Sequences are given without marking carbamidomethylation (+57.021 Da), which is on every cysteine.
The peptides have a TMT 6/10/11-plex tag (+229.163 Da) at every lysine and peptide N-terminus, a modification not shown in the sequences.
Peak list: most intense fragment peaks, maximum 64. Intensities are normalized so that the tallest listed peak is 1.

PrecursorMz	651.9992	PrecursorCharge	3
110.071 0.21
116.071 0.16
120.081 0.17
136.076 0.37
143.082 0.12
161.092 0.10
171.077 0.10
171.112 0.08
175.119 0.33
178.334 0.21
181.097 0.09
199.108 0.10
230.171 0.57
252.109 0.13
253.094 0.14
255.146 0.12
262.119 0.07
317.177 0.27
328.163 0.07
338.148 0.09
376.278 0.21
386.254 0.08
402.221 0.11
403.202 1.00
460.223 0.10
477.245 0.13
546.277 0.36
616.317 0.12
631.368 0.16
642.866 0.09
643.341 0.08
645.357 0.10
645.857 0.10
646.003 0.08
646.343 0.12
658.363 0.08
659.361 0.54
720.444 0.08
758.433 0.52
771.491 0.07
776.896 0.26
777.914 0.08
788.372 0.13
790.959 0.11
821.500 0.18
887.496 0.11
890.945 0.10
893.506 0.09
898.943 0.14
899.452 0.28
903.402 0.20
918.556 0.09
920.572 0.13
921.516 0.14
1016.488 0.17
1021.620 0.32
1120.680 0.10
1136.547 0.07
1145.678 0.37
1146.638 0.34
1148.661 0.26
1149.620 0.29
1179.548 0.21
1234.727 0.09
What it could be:
  GDGSIVYLDGDRTNSR	confident
Modifications: only the fixed ones
Precursor error: +0.2 ppm
Share of listed intensity explained: 48%
Bond coverage: 8 of 15
Protein match: Deubiquitinating protein VCPIP1 (VCPIP1, Q96JH7)
Position in protein: 551-566
Species: Homo sapiens
Measured neutral mass: 1952.976 Da
Ions assigned:
| m/z | ion |
|---|---|
| 175.119 | y1 |
| 477.245 | y4 |
| 317.177 | y5++ |
| 403.202 | y7++ |
| 776.896 | y14++ |
| 402.221 | b2 |
| 546.277 | b4 |
| 659.361 | b5 |
| 758.433 | b6 |
| 460.223 | y4-NH3 |
| 616.317 | y5-NH3 |
| 788.372 | y7-NH3 |
| 903.402 | y8-NH3 |
| 1016.488 | y9-NH3 |
| 1179.548 | y10-NH3 |
| 631.368 | a5 |
| 646.003 | prec-H2O+++ |
| 136.076 | immonium Y |
| 230.171 | whole tag |
| 646.343 | prec-H2O+++ M+1 |

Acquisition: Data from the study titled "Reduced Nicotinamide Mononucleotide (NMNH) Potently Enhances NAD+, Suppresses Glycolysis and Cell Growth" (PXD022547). Species: Homo sapiens. Sample details: material: cultured cells. For digestion, trypsin was used. Instrument: Orbitrap Fusion Lumos; fragmentation: HCD.